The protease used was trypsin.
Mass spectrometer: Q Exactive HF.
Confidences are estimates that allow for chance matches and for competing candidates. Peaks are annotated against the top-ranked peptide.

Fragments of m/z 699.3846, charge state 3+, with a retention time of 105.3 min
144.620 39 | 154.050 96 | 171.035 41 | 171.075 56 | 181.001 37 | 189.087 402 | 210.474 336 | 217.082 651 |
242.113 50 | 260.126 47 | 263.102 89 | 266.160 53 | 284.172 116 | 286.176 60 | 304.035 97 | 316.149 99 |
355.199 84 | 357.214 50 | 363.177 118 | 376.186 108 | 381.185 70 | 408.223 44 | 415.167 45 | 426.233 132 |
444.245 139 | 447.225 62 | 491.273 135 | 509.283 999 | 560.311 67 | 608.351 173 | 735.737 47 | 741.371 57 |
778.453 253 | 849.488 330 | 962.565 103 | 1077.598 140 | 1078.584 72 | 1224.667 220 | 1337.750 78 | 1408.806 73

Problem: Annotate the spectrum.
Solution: 189.087: a(2), 217.082: b(2), 263.102: FD internal, 266.160: y(2)-H2O, 284.172: y(2), 286.176: ATL internal, 316.149: b(3), 357.214: ATLA internal, 363.177: PGAH internal, 376.186: IFD internal, 447.225: AIFD internal, 509.283: y(5), 608.351: y(6), 741.371: b(8)-H2O, 778.453: y(8), 849.488: y(9), 962.565: y(10), 1077.598: y(11), 1224.667: y(12), 1337.750: y(13), 1408.806: y(14)

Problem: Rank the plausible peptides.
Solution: {"SEVSATLAIFDIAGLVPGAHK": 0.99}

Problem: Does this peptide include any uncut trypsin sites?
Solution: None.

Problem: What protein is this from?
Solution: Obg-like ATPase 1 (TGME49_214350, A0A125YQA6), residues 81 to 101.

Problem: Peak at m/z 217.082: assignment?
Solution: m/z 217.082 is due to b(2), that is, the first 2 residues (SE), charge 1+.